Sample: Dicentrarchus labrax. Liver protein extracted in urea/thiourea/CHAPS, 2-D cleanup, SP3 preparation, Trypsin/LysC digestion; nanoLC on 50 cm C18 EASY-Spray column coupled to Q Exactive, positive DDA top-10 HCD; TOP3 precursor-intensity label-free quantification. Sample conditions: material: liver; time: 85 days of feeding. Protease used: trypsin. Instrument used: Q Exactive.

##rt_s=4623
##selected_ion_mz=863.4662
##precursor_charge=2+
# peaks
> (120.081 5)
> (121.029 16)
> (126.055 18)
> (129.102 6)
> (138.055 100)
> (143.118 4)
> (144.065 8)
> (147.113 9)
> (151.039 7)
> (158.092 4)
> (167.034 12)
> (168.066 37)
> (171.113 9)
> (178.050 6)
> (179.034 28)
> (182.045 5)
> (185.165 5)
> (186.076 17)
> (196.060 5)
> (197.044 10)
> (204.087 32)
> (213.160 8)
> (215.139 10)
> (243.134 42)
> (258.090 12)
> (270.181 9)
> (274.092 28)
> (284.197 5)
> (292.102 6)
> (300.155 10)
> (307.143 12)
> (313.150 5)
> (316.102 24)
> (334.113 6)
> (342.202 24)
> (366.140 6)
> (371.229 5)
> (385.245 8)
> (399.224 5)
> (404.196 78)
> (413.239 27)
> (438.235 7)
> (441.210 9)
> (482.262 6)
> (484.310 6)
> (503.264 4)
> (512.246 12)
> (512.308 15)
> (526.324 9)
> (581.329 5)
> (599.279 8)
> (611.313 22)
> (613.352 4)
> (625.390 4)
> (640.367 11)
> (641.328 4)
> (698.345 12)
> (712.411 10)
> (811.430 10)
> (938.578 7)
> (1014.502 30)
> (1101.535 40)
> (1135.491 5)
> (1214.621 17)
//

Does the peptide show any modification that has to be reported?
Yes. On the peptide: carbamidomethylation on C15.

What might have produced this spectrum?
LEVAVLSPSQQAVPC[+57.0215]K
Assignment confidence: almost certain

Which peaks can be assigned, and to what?
y1-H2O at 129.102; y1 at 147.113; a2 at 215.139; b2 at 243.134; internal VAV at 270.181; internal AVL at 284.197; internal EVA at 300.155; y2 at 307.143; internal PSQ at 313.150; b3 at 342.202; internal AVLS at 371.229; a4 at 385.245; internal EVAV at 399.224; y3 at 404.196; b4 at 413.239; internal PSQQ at 441.210; a5 at 484.310; y4 at 503.264; internal PSQQA at 512.246; b5 at 512.308; internal PSQQAV at 611.313; b6 at 625.390; y9 at 1014.502; y10 at 1101.535; y11 at 1214.621